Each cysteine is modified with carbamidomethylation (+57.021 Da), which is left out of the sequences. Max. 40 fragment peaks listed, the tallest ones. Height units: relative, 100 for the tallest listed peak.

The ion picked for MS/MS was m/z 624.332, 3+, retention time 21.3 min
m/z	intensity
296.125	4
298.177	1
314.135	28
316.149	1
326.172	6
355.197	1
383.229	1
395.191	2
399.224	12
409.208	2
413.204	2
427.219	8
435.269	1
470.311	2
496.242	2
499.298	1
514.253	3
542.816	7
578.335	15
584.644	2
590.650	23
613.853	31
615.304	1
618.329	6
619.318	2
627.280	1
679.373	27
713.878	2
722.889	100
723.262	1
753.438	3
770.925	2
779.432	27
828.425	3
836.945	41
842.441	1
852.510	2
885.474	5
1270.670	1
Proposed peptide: TPDISMAASQVSGRPVVR (0.99)
Share of listed intensity explained: 96%
Backbone bonds with an ion: 11 of 17
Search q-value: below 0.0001
Protein match: Cytidylate kinase (cmk, Q1D557)
Position in protein: 93-110
Precursor neutral mass: 1869.974 Da
Stretches of unproven order: V11-R14, P15-R18
Fragment assignments:
722.889: y14^2+
836.945: y16^2+
613.853: y12^2+
314.135: b3
679.373: y13^2+
779.432: y15^2+
590.650: y17^3+
578.335: y11^2+
399.224: a4
427.219: b4
542.816: y10^2+
618.329: prec-H2O^3+
326.172: internal-PDI
885.474: y17^2+
296.125: b3-H2O
753.438: y7-NH3
828.425: y16-NH3^2+
514.253: b5
713.878: y14-H2O^2+
470.311: y4
496.242: b5-H2O
409.208: b4-H2O
413.204: internal-PDIS
852.510: y8-NH3
770.925: y15-NH3^2+
316.149: internal-DIS
499.298: y9^2+
627.280: b6-H2O
435.269: y8^2+

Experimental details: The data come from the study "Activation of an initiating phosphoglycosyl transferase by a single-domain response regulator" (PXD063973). In terms of species, the sample is from Myxococcus xanthus DK 1622. The sample: strain: DK1622 background; material: cells. The digesting enzyme was trypsin. How were the spectra acquired? On Orbitrap Exploris 480, using HCD.